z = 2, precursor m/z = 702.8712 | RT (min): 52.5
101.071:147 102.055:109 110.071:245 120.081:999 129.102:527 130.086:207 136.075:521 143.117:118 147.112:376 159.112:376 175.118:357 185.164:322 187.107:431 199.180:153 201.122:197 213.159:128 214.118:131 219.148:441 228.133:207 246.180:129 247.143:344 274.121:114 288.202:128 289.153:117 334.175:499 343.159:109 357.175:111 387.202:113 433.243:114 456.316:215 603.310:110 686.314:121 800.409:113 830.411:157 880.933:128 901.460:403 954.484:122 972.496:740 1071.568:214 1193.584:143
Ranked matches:
1. SVFVATDDNPLVK [99%]
Theoretical neutral mass: 1403.7296 Da
Precursor mass error: -1.3 ppm
Bond coverage: 8 of 12
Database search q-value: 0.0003
Source protein: GDP-fucose protein O-fucosyltransferase 1 (LOC116291946, A0A6P8HQV5)
Residues the ladder does not order: S1-V2, D7-N9, P10-L11
Fragment ions: 147.112 is y1+, 246.180 is y2+, 456.316 is y4+, 800.409 is y7+, 901.460 is y8+, 972.496 is y9+, 1071.568 is y10+, 187.107 is b2+, 334.175 is b3+, 433.243 is b4+, 129.102 is y1-H2O+, 130.086 is y1-NH3+, 954.484 is y9-H2O+, 159.112 is a2+, 185.164 is LV-CO internal, 213.159 is LV internal, 219.148 is VF-CO internal, 247.143 is VF internal, 120.081 is F immonium

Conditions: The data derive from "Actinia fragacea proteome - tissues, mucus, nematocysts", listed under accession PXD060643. The biological source of the sample is Actinia fragacea. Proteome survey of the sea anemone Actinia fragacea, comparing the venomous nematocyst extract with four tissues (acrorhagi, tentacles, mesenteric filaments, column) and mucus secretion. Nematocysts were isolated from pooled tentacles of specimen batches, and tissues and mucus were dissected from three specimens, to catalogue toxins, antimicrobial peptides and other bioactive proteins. Sample conditions: material: nematocysts; extract: SDT buffer protein extract, trypsin digest. Peptides were generated by digestion with trypsin. Run on Q Exactive HF.